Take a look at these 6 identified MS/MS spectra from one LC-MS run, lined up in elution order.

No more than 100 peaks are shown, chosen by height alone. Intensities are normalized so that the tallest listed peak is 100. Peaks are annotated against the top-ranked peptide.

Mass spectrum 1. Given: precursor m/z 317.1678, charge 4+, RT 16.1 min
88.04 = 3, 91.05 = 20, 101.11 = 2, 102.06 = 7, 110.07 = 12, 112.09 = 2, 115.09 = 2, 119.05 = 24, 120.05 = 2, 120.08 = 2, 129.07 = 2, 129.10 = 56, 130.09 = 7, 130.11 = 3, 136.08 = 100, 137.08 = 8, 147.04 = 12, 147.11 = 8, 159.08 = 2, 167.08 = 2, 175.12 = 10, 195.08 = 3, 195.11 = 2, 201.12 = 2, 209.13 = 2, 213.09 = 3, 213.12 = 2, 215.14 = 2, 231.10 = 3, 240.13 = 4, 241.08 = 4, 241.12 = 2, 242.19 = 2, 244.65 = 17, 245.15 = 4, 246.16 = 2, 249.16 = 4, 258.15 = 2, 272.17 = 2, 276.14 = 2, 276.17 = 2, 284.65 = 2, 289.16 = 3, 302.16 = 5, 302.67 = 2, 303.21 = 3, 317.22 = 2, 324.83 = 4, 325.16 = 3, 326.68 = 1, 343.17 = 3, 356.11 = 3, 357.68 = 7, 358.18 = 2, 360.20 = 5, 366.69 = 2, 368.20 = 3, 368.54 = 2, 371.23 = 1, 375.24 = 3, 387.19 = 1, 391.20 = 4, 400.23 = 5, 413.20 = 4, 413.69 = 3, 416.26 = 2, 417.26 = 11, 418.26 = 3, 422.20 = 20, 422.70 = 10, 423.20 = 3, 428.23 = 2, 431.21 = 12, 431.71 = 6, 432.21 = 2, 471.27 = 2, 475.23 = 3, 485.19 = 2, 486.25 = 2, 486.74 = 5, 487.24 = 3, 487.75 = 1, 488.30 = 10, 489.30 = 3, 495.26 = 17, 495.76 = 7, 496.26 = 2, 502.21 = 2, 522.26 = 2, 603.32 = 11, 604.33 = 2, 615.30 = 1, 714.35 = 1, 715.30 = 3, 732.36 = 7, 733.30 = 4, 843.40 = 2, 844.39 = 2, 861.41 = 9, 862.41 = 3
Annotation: 147.11 = y1+, 303.21 = y2+, 417.26 = y3+, 209.13 = y3++, 488.30 = y4+, 244.65 = y4++, 603.32 = y5+, 302.16 = y5++, 732.36 = y6+, 366.69 = y6++, 861.41 = y7+, 431.21 = y7++, 495.26 = y8++, 368.20 = y9+++, 129.10 = y1-H2O+, 130.09 = y1-NH3+, 400.23 = y3-NH3+, 471.27 = y4-NH3+, 714.35 = y6-H2O+, 357.68 = y6-H2O++, 843.40 = y7-H2O+, 844.39 = y7-NH3+, 422.20 = y7-H2O++, 486.25 = y8-H2O++, 486.74 = y8-NH3++, 249.16 = a2+, 240.13 = internal KE-H2O, 242.19 = internal LK, 258.15 = internal KE, 371.23 = internal LKE, 387.19 = internal KEE, 502.21 = internal KEED, 88.04 = imm(D), 101.11 = imm(K), 102.06 = imm(E), 112.09 = imm(R-NH3), 136.08 = imm(Y), 130.11 = y1-H2O+ isotope, 137.08 = imm(Y) isotope, 245.15 = y4++ isotope, 302.67 = y5++ isotope, 358.18 = y6-H2O++ isotope, 368.54 = y9+++ isotope, 418.26 = y3+ isotope, 422.70 = y7-H2O++ isotope, 423.20 = y7-H2O++ 2nd isotope, 431.71 = y7++ isotope, 432.21 = y7++ 2nd isotope, 487.24 = y8-NH3++ isotope, 487.75 = y8-NH3++ 2nd isotope, 489.30 = y4+ isotope, 495.76 = y8++ isotope, 496.26 = y8++ 2nd isotope, 604.33 = y5+ isotope, 862.41 = y7+ isotope
Candidate: YLKEEDANRK - 99%

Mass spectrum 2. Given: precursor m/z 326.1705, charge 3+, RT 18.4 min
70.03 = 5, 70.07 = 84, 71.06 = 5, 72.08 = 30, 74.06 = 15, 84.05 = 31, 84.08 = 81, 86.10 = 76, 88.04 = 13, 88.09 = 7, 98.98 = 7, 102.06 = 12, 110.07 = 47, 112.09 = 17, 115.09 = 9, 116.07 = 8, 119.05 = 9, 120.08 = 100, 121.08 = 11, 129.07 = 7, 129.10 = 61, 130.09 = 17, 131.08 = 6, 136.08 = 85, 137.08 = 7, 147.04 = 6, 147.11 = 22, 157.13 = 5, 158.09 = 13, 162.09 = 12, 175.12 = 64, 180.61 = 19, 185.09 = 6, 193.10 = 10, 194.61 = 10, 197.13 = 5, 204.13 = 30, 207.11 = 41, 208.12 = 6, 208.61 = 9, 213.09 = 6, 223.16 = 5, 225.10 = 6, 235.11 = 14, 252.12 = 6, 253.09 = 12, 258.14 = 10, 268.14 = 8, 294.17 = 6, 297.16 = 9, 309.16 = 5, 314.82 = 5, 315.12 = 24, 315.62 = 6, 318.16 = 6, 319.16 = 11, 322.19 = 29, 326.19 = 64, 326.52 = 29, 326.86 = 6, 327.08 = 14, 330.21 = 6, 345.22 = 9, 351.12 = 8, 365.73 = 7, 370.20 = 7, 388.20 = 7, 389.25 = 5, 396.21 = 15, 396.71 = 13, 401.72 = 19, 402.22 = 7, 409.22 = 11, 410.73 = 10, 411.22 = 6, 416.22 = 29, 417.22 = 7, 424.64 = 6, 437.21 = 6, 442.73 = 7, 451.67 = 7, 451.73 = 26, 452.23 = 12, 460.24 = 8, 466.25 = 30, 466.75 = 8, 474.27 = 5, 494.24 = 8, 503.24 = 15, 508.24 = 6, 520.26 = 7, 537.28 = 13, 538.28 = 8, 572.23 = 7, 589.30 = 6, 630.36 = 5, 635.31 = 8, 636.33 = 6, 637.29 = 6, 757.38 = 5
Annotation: 175.12 = y1+, 345.22 = y3+, 474.27 = y4+, 589.30 = y5+, 194.61 = b3++, 252.12 = b4++, 158.09 = y1-NH3+, 370.20 = b3-H2O+, 223.16 = a2+, 84.05 = imm(E-H2O), 86.10 = imm(L/I), 88.04 = imm(D), 102.06 = imm(E), 110.07 = imm(H), 112.09 = imm(R-NH3)
Candidate: HIHDEGLR - 99%

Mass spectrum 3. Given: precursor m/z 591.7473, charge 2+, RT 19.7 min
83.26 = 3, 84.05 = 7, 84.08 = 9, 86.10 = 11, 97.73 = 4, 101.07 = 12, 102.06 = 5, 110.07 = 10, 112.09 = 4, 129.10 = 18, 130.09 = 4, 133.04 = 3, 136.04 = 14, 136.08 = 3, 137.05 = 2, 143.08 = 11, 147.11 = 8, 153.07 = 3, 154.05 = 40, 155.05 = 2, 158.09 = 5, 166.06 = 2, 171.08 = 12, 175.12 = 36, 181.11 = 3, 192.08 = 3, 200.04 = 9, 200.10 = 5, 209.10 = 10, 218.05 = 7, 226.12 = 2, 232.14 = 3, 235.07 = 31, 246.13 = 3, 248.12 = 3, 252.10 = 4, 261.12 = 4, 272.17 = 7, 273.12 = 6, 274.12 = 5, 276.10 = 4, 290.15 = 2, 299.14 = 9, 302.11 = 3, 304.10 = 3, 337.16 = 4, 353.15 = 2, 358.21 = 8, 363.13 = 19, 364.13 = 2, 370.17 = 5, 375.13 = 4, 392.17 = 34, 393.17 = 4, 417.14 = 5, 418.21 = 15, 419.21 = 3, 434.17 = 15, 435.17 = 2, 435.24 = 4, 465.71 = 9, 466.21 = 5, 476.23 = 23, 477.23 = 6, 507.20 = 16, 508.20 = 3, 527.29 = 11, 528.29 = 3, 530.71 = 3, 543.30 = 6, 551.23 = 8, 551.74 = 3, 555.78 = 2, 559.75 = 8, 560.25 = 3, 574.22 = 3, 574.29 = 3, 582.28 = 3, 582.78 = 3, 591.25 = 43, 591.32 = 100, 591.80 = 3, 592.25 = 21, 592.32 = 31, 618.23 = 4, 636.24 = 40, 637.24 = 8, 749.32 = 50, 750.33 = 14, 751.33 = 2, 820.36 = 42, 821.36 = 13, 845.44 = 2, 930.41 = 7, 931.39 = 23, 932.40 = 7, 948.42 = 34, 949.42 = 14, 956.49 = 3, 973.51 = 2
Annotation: 175.12 = y1+, 232.14 = y2+, 392.17 = y3+, 507.20 = y4+, 636.24 = y5+, 749.32 = y6+, 820.36 = y7+, 948.42 = y8+, 235.07 = b2+, 363.13 = b3+, 434.17 = b4+, 158.09 = y1-NH3+, 618.23 = y5-H2O+, 930.41 = y8-H2O+, 931.39 = y8-NH3+, 465.71 = y8-H2O++, 171.08 = b2-CH4SO+, 299.14 = b3-CH4SO+, 370.17 = b4-CH4SO+, 417.14 = b4-NH3+, 559.75 = prec-CH4SO++, 200.10 = internal QA, 276.10 = internal M[Oxidation]Q, 84.05 = imm(E-H2O), 86.10 = imm(L/I), 101.07 = imm(Q), 102.06 = imm(E), 112.09 = imm(R-NH3), 133.04 = imm(C(cam)), 364.13 = b3+ isotope, 393.17 = y3+ isotope, 435.17 = b4+ isotope, 466.21 = y8-H2O++ isotope, 508.20 = y4+ isotope, 637.24 = y5+ isotope, 750.33 = y6+ isotope, 751.33 = y6+ 2nd isotope, 821.36 = y7+ isotope, 932.40 = y8-NH3+ isotope, 949.42 = y8+ isotope
Candidate: SM[Oxidation]QAIEDC[Carbamidomethyl]GR - 99%

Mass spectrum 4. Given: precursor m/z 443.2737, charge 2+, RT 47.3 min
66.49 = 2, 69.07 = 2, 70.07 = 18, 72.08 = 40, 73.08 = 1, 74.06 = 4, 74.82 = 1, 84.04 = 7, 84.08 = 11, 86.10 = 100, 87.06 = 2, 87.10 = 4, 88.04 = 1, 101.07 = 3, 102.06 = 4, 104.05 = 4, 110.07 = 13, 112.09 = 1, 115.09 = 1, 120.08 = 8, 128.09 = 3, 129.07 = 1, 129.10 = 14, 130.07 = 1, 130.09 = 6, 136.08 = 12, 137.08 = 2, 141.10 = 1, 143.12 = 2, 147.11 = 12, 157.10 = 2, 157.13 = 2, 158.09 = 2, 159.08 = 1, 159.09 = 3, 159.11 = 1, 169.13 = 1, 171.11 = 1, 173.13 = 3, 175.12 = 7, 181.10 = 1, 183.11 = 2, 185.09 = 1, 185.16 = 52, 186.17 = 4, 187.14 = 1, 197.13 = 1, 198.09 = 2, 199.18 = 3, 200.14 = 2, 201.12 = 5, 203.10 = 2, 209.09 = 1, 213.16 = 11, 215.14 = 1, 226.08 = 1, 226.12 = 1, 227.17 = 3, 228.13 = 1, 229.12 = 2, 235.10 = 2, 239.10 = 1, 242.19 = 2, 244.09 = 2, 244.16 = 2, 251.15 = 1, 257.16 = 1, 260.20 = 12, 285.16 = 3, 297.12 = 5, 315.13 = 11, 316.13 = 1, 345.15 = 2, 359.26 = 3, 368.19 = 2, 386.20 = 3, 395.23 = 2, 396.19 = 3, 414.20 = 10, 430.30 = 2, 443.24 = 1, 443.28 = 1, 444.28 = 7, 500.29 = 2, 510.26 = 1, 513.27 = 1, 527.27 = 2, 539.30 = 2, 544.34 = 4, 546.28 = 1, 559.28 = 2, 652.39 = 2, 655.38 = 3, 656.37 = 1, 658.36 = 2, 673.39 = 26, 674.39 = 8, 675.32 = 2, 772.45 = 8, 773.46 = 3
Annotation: 147.11 = y1+, 260.20 = y2+, 359.26 = y3+, 430.30 = y4+, 544.34 = y5+, 673.39 = y6+, 772.45 = y7+, 213.16 = b2+, 527.27 = b5+, 129.10 = y1-H2O+, 130.09 = y1-NH3+, 242.19 = y2-H2O+, 655.38 = y6-H2O+, 510.26 = b5-NH3+, 185.16 = a2+, 143.12 = internal AV-CO, 171.11 = internal AV, 201.12 = internal VE-CO, 226.08 = internal EN-H2O, 229.12 = internal VE, 244.09 = internal EN, 285.16 = internal NAV, 297.12 = internal ENA-H2O, 315.13 = internal ENA, 414.20 = internal VENA, 72.08 = imm(V), 84.04 = imm(E-H2O), 84.08 = imm(K-NH3), 86.10 = imm(L/I), 87.06 = imm(N), 102.06 = imm(E), 73.08 = imm(V) isotope, 87.10 = imm(L/I) isotope, 186.17 = a2+ isotope, 316.13 = internal ENA isotope, 674.39 = y6+ isotope, 773.46 = y7+ isotope
Candidate: LVENAVLK - 99%

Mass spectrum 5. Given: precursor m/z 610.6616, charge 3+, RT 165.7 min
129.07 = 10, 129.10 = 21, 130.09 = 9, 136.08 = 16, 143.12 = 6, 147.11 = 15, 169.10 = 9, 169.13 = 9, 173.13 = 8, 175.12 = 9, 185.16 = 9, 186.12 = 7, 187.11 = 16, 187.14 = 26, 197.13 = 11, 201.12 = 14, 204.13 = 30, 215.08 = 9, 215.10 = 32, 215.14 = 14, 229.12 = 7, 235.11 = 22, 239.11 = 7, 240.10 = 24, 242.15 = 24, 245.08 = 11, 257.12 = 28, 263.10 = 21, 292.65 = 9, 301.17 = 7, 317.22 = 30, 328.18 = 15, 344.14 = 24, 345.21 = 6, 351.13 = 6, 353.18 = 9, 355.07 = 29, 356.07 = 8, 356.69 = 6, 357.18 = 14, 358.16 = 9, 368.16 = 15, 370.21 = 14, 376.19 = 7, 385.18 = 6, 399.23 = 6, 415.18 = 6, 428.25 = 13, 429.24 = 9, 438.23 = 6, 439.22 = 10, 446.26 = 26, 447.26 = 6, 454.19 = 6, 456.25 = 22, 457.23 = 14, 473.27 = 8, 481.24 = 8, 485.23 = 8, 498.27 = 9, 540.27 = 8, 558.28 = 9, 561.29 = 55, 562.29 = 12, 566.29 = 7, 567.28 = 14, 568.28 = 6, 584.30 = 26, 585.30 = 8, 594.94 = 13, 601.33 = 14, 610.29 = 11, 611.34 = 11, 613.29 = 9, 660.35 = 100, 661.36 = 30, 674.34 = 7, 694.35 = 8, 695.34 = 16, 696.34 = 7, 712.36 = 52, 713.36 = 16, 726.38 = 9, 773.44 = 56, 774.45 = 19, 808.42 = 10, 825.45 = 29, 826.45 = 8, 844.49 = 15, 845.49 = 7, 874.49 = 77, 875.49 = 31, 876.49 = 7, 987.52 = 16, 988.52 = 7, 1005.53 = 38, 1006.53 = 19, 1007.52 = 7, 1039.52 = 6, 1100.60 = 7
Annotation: 147.11 = y1+, 204.13 = y2+, 317.22 = y3+, 446.26 = y4+, 561.29 = y5+, 660.35 = y6+, 773.44 = y7+, 874.49 = y8+, 1005.53 = y9+, 215.10 = b2+, 328.18 = b3+, 456.25 = b4+, 584.30 = b5+, 712.36 = b6+, 825.45 = b7+, 129.10 = y1-H2O+, 130.09 = y1-NH3+, 186.12 = y2-H2O+, 428.25 = y4-H2O+, 429.24 = y4-NH3+, 987.52 = y9-H2O+, 1100.60 = y10-H2O+, 438.23 = b4-H2O+, 439.22 = b4-NH3+, 567.28 = b5-NH3+, 694.35 = b6-H2O+, 695.34 = b6-NH3+, 808.42 = b7-NH3+, 1039.52 = b9-H2O+, 187.11 = a2+, 187.14 = internal TI-CO, 197.13 = internal TI-H2O, 201.12 = internal DL-CO, 215.14 = internal TI, 229.12 = internal DL, 242.15 = internal LQ, 245.08 = internal DE, 257.12 = internal QQ, 344.14 = internal VDE, 357.18 = internal DLQ, 358.16 = internal DEL, 370.21 = internal LQQ, 385.18 = internal QQQ, 415.18 = internal DELG, 457.23 = internal IVDE, 485.23 = internal DLQQ, 498.27 = internal LQQQ, 447.26 = y4+ isotope, 562.29 = y5+ isotope, 568.28 = b5-NH3+ isotope, 585.30 = b5+ isotope, 661.36 = y6+ isotope, 696.34 = b6-NH3+ isotope, 713.36 = b6+ isotope, 774.45 = y7+ isotope, 826.45 = b7+ isotope, 875.49 = y8+ isotope, 876.49 = y8+ 2nd isotope, 988.52 = y9-H2O+ isotope, 1006.53 = y9+ isotope, 1007.52 = y9+ 2nd isotope
Candidate: VDLQQQIMTIVDELGK - 99%

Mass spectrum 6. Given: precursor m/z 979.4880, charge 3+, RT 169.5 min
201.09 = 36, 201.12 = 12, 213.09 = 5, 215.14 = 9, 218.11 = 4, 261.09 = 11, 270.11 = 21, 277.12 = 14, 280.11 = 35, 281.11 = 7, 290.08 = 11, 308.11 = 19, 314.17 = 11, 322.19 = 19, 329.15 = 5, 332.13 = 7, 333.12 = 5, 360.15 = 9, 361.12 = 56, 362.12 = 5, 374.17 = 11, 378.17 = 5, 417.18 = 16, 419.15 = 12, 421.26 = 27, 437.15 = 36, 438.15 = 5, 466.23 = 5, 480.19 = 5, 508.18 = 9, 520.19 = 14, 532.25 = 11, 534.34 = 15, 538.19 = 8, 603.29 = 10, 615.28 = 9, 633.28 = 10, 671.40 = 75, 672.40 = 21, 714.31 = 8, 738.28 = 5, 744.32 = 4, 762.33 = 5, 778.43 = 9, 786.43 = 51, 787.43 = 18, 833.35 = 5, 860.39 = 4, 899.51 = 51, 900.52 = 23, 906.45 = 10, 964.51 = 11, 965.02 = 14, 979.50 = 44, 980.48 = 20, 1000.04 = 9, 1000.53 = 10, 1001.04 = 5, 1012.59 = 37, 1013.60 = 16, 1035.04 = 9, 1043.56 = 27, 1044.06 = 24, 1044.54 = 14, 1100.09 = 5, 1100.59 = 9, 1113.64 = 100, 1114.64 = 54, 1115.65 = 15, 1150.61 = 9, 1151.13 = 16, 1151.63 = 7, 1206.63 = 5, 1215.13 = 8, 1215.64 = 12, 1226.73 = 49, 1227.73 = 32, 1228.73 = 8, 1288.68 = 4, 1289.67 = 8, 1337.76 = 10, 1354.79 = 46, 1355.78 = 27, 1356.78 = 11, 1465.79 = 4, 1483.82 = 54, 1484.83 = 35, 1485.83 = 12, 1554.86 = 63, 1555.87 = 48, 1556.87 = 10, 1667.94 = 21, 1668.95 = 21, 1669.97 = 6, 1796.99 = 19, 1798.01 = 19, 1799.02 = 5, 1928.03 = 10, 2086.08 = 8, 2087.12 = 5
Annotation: 322.19 = y2+, 421.26 = y3+, 534.34 = y4+, 671.40 = y5+, 786.43 = y6+, 899.51 = y7+, 1012.59 = y8+, 1113.64 = y9+, 1226.73 = y10+, 1354.79 = y11+, 1483.82 = y12+, 1554.86 = y13+, 1667.94 = y14+, 1796.99 = y15+, 1928.03 = y16+, 964.51 = y16++, 1000.04 = y17++, 2086.08 = y18+, 1043.56 = y18++, 1100.09 = y19++, 1150.61 = y20++, 1215.13 = y21++, 1288.68 = y22++, 201.09 = b2+, 361.12 = b3+, 508.18 = b4+, 738.28 = b6+, 1337.76 = y11-NH3+, 1035.04 = y18-NH3++, 1206.63 = y21-NH3++, 833.35 = b7-H2O+, 333.12 = a3+, 480.19 = a4+, 201.12 = internal LS, 215.14 = internal TL, 261.09 = internal ME, 277.12 = internal FE, 280.11 = internal C[Carbamidomethyl]F-CO, 290.08 = internal EC[Carbamidomethyl], 308.11 = internal C[Carbamidomethyl]F, 314.17 = internal ELA, 329.15 = internal AEQ, 332.13 = internal AME, 360.15 = internal FET-H2O, 374.17 = internal MEL, 378.17 = internal FET, 437.15 = internal EC[Carbamidomethyl]F, 538.19 = internal C[Carbamidomethyl]FET, 281.11 = internal C[Carbamidomethyl]F-CO isotope, 362.12 = b3+ isotope, 438.15 = internal EC[Carbamidomethyl]F isotope, 672.40 = y5+ isotope, 787.43 = y6+ isotope, 900.52 = y7+ isotope, 965.02 = y16++ isotope, 1013.60 = y8+ isotope, 1044.06 = y18++ isotope, 1100.59 = y19++ isotope, 1114.64 = y9+ isotope, 1115.65 = y9+ 2nd isotope, 1227.73 = y10+ isotope, 1228.73 = y10+ 2nd isotope, 1355.78 = y11+ isotope, 1356.78 = y11+ 2nd isotope, 1484.83 = y12+ isotope, 1485.83 = y12+ 2nd isotope, 1555.87 = y13+ isotope, 1556.87 = y13+ 2nd isotope, 1668.95 = y14+ isotope
Candidate: AEC[Carbamidomethyl]FETLSAMELAEQITLLDHIVFR - 99%

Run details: Sample from Mus musculus. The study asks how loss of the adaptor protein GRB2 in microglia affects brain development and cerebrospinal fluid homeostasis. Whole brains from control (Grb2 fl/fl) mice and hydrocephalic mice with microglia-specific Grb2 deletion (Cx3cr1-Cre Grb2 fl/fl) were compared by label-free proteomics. Digestion: trypsin. Precursors were fragmented using HCD; instrument: Q Exactive Plus.